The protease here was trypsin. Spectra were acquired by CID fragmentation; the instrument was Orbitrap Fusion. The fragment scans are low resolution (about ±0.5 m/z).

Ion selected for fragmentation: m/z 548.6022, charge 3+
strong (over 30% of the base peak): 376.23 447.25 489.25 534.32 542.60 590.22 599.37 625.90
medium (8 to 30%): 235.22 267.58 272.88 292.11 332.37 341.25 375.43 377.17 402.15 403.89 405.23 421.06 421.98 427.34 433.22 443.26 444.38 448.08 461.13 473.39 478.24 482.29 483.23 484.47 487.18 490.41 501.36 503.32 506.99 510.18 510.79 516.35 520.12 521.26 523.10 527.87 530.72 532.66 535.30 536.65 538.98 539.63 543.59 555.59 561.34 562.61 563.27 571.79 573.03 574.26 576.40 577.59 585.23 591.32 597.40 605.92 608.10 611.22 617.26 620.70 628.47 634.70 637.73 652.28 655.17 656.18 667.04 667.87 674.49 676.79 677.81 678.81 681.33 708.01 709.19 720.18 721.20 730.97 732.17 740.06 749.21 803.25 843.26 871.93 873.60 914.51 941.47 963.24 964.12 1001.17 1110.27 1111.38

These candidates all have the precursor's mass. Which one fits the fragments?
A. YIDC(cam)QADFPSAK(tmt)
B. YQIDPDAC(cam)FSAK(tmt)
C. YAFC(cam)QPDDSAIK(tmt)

Option: B; peptide: YQIDPDAC(cam)FSAK(tmt). For the b and y ions, the match counts are 7 for A, 18 for B and 4 for C.

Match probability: 99%
Peak annotations:
376.23,y1
625.90,b11-H2O 2+
542.60,prec-H2O 3+
599.37,b10 2+
447.25,y2
534.32,y3
590.22,b10-H2O 2+
634.70,b11 2+
963.24,b8
482.29,b8 2+
803.25,b7
520.12,b4
681.33,y4
292.11,b2
535.30,y3 iso1
676.79,y10 2+
964.12,b8 iso1
617.26,b5
402.15,b7 2+
448.08,y2 iso1
521.26,b4 iso1